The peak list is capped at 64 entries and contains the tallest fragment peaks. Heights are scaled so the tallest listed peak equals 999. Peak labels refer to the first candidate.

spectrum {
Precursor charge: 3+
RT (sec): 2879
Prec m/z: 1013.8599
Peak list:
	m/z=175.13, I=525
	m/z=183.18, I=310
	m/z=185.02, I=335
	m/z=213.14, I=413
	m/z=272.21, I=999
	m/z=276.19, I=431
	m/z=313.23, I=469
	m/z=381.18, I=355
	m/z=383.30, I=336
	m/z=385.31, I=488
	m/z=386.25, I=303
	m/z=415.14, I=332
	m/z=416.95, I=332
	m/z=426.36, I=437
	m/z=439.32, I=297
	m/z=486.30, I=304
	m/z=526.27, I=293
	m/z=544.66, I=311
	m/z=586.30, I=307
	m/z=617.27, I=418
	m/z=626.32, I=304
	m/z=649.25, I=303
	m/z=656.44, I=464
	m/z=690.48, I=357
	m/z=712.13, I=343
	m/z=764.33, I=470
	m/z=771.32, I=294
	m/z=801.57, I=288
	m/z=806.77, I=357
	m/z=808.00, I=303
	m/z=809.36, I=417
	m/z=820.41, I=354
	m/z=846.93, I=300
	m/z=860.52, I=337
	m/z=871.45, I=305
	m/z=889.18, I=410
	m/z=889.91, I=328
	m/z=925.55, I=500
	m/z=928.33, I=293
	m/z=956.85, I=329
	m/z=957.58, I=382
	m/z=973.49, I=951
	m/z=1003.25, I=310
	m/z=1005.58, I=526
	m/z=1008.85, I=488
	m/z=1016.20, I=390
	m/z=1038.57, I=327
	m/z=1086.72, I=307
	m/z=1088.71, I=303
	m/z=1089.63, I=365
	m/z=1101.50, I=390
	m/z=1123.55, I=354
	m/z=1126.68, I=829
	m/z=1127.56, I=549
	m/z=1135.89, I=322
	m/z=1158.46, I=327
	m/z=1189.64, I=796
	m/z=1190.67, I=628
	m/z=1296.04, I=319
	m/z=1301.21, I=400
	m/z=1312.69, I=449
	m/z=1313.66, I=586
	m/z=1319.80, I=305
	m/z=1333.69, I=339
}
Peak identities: y2 (272.21); y3 (385.31); y8 (925.55); y10 (1126.68); y11 (1312.69); b11 (1189.64); b17^2+ (957.58); a3 (276.19); y1 or a2 (175.13); y10 M+1 (1127.56); b11 M+1 (1190.67)
Peptide candidates:
#1 DSTMVRPATETPITNLWNSNVDLVIPR (0.90)
Formula: C132H215N37O43S | Theoretical neutral mass: 3038.5495 Da | Backbone bonds with an ion: 6 of 26 | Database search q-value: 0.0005 | Observed mass: 3038.558 Da | Residues the ladder does not order: D1-T11, P12-L16, N18-S19, N20-V24, P26-R27

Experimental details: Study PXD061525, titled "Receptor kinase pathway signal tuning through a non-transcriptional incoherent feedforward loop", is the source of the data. Derived from Arabidopsis thaliana. The study asks how CLE45 peptide signalling through the receptor kinase BAM3 regulates its downstream effector MAKR5 in Arabidopsis vascular development. MAKR5-GFP was immunoprecipitated from wild-type or bam3-2 backgrounds after mock or CLE45 treatment in three experiments (roots, seedlings, VISUAL-assay cotyledons). Interactors and MAKR5 phosphorylation were analysed by LC-MS/MS. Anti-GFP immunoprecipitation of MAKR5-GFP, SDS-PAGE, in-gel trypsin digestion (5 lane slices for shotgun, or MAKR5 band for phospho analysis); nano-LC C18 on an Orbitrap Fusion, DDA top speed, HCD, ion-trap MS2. Sample details: treatment: mock; material: seedlings; time: 2 h treatment; extract: anti-GFP immunoprecipitate, MAKR5 gel band 60-100 kDa. Proteins were digested with trypsin. The instrument was Orbitrap Fusion. Fragment masses are of low resolution, good to about 0.5 m/z.